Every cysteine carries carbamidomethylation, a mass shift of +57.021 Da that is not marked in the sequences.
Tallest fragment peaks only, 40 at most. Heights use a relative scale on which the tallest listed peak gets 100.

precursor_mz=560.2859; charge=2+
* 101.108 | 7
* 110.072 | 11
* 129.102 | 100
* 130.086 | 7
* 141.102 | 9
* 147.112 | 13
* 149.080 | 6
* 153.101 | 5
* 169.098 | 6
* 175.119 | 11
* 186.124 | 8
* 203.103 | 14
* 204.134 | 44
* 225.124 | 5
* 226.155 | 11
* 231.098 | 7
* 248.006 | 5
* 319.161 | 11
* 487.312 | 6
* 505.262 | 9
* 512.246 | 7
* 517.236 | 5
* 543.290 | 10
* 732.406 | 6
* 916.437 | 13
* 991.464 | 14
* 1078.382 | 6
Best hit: KGENSVSVDGK
ID confidence: 0.99
Mods: none
Formula: C45H78N14O19
Monoisotopic mass: 1118.5568 Da
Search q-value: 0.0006
Precursor neutral mass: 1118.557 Da
Residues the ladder does not order: E3-V6, S7-V8
Peak labels:
147.112  y1
204.134  y2
319.161  y3
505.262  y5
991.464  y10
186.124  b2
916.437  b9
129.102  y1-18
130.086  y1-17
169.098  b2-17
101.108  a1

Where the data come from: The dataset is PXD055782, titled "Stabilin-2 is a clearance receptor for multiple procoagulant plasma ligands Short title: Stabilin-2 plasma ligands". Taxon: Homo sapiens. Experimental condition: material: cultured cells incubated with human plasma; treatment: human plasma and biotin (TurboID proximity labeling); extract: streptavidin pull-down of biotinylated proteins. Proteins were proteolysed with trypsin. Fragmentation was carried out by HCD, with Q Exactive as the instrument.